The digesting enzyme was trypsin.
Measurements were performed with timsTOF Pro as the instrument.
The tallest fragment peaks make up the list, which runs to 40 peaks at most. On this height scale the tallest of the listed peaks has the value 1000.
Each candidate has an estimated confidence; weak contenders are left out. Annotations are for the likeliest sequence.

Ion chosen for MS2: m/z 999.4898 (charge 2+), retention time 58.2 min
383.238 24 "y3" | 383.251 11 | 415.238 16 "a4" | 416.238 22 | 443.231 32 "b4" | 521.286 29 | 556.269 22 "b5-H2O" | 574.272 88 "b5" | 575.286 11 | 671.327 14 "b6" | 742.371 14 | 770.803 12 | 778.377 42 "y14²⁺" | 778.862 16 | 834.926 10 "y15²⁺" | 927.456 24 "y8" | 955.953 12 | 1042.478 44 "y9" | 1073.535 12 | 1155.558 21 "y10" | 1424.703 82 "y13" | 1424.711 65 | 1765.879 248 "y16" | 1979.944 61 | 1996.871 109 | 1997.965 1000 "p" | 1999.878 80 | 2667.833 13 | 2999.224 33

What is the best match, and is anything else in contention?
#1 MTPIMPTAIDSNDEVVHK (99%)

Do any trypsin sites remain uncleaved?
No, none.

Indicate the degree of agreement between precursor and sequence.
A theoretical m/z of 999.4872 puts the error at +2.6 ppm.